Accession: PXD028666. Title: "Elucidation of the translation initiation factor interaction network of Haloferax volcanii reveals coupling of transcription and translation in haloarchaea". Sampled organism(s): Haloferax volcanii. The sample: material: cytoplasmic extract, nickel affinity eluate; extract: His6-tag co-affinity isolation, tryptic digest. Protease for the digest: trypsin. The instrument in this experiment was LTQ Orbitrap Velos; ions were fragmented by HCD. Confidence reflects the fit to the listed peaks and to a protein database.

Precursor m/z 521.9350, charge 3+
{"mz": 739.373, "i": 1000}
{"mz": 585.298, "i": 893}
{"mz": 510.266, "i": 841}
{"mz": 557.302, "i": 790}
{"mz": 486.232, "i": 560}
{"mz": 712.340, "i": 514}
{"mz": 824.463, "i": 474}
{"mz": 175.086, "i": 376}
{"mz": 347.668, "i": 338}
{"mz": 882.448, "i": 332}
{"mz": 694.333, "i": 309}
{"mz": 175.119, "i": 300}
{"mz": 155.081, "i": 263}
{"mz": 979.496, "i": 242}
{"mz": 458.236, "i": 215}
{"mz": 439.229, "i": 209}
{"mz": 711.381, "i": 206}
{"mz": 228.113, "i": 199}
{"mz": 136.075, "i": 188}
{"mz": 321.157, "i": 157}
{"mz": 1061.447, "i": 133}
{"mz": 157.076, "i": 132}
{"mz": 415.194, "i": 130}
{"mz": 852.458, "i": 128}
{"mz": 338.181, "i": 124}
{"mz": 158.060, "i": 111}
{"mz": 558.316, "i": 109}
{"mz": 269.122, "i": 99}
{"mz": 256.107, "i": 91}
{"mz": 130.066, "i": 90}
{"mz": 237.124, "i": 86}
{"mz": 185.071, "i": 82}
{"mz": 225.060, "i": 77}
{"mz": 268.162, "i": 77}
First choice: EREAVPGLW[Oxidation]ATYR
Est. probability: 0.90
Not ruled out: n/a
PTMs: oxidation on W9 | Precursor error: -0.6 ppm | Explained intensity: 84% | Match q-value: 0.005 | Protein: NUDIX domain-containing protein (JK351_12485, A0A8T5C3S2) | Measured neutral mass: 1562.783 Da
Peak labels:
y1	175.119
y2	338.181
y3	439.229
y4	510.266
y5	712.340
y7	882.448
y8	979.496
b3	415.194
b4	486.232
b5	585.298
b7	739.373
b8	852.458
y2-17	321.157
y5-18	694.333
y5-18^2+	347.668
b2-17	269.122
a4	458.236
a5	557.302
a7	711.381
a8	824.463
int PG	155.081
imm Y	136.075